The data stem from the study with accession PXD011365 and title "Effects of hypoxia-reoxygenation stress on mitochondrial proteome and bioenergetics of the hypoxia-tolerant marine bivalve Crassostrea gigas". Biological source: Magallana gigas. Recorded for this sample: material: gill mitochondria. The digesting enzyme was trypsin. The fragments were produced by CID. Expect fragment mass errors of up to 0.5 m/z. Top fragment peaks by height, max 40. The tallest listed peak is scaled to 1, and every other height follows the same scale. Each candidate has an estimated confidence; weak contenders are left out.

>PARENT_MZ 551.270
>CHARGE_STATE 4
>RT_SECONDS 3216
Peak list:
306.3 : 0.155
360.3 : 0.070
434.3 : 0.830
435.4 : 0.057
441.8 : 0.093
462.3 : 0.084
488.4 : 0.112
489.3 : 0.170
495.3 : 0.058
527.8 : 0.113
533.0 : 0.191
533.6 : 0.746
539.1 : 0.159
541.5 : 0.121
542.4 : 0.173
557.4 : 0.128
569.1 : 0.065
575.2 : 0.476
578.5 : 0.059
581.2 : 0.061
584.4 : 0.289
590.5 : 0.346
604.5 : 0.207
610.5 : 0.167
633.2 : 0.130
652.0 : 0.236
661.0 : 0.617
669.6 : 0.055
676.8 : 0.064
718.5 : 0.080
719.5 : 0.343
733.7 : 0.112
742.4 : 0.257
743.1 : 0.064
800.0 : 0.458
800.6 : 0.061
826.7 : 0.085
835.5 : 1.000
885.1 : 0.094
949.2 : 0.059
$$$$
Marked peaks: y2 (306.3); y3 (434.3); y5 (604.5); y6 (719.5); y7^2 (441.8); y12^2 (743.1); b6 (718.5); b8^2 (488.4); b10^2 (610.5); b11^2 (661.0); b12^2 (742.4); b13^2 (800.0); b14^2 (835.5); b15^2 (885.1); b15^3 (590.5); b16^2 (949.2); b16^3 (633.2); b11-H2O^2 (652.0); b12-H2O^2 (733.7); b14-H2O^2 (826.7); y3 M+1 (435.4)
Possible identities:
#1 FRGIEDKEPFTYDAVQMR (99%)
Mods: none
Molecular formula: C98H148N26O30S
Monoisotopic mass: 2201.0575 Da
Intensity explained: 64%
Bond coverage: 9 of 17
Residues whose order the peaks leave open: F1-D6, K7-E8, P9-F10, M17-R18